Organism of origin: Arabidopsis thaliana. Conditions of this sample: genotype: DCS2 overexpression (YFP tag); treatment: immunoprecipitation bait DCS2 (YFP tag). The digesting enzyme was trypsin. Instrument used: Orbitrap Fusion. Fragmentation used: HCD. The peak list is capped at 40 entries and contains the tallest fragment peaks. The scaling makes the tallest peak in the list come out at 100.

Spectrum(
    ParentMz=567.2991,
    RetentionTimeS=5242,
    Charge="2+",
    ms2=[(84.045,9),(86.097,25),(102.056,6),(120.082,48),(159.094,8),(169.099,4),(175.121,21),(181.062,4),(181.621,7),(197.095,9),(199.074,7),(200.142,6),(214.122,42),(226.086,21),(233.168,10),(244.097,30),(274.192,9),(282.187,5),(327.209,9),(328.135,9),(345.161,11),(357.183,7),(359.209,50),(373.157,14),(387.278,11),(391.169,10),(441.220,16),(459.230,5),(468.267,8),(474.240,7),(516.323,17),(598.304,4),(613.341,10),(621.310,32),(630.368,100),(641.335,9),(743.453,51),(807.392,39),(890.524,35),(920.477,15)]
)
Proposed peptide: ENFINELVR, 99%
Molecular formula: C50H80N14O16; Calculated mass: 1132.5877 Da; Matched intensity: 57%; Backbone bonds with an ion: 7 of 8; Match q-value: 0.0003; Measured neutral mass: 1132.584 Da; Order not shown by the fragments: E1-N2
Fragment assignments: 84.045 imm. E-H2O; 86.097 imm. L/I; 102.056 a1; 120.082 imm. F; 175.121 y1; 226.086 b2-H2O; 244.097 b2; 274.192 y2; 357.183 internal INE; 373.157 b3-H2O; 387.278 y3; 391.169 b3; 516.323 y4; 613.341 y5-NH3; 630.368 y5; 743.453 y6; 890.524 y7